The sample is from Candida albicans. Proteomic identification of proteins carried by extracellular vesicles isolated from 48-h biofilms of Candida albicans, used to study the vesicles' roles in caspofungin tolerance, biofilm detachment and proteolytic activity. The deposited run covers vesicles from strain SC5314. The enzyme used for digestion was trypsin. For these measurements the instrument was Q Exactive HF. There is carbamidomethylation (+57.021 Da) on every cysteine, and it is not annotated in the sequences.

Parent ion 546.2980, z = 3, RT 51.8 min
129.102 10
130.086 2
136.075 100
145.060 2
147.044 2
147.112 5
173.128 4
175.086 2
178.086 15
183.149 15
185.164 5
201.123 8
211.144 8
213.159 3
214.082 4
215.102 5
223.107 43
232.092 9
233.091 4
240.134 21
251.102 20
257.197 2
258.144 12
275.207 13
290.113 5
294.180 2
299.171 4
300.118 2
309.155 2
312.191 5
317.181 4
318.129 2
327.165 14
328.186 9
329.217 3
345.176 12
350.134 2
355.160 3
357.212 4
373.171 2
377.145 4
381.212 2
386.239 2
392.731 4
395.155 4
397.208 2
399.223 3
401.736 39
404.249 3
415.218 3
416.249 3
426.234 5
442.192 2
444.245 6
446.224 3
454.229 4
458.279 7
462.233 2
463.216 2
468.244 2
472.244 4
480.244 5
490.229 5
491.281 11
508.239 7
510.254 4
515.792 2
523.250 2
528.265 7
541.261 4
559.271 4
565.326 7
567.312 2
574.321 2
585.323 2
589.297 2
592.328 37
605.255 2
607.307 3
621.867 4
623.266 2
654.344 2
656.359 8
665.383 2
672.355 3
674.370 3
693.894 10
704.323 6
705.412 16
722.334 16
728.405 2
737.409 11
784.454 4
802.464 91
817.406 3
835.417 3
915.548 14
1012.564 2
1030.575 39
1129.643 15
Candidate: YSGSLVDLPITSEKK 99%
Mods: none; Molecular formula: C73H121N17O25; Precursor error: +0.1 ppm; Matched intensity: 88%; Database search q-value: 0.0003; Protein match: Secreted aspartic protease 5 (SAP5, P43094); Location: 256-270; Protein's organism: Candida albicans; Measured neutral mass: 1635.872 Da
Assigned peaks:
129.102 y(1)-H2O
130.086 y(1)-NH3
136.075 Imm-Y
145.060 int SG
147.112 y(1)
173.128 int SL-CO
183.149 int LP-CO
185.164 int LV-CO
201.123 int SL
211.144 int LP
213.159 int LV
214.082 int SGS-H2O
215.102 int VD
223.107 a(2)
232.092 int SGS
233.091 b(2)-H2O
240.134 int EK-H2O
251.102 b(2)
257.197 y(2)-H2O
258.144 int EK
275.207 y(2)
290.113 b(3)-H2O
294.180 int PIT-H2O
300.118 int TSE-H2O
312.191 int PIT
318.129 int TSE
327.165 int SEK-H2O
328.186 int LVD
345.176 int SEK
357.212 int GSLV
377.145 b(4)-H2O
386.239 y(3)-H2O
392.731 y(7)-H2O^2
395.155 b(4)
399.223 int PITS
401.736 y(7)^2
404.249 y(3)
415.218 int SLVD
446.224 int TSEK
458.279 y(8)^2
480.244 a(5)
490.229 b(5)-H2O
491.281 y(4)
508.239 b(5)
515.792 y(9)^2
528.265 int PITSE
565.326 y(10)^2
574.321 y(5)-H2O
589.297 b(6)-H2O
592.328 y(5)
607.307 b(6)
621.867 y(11)^2
656.359 int PITSEK
665.383 y(12)^2
693.894 y(13)^2
704.323 b(7)-H2O
705.412 y(6)
722.334 b(7)
728.405 y(14)-H2O^2
737.409 y(14)^2
784.454 y(7)-H2O
802.464 y(7)
817.406 b(8)-H2O
835.417 b(8)
915.548 y(8)
1012.564 y(9)-H2O
1030.575 y(9)
1129.643 y(10)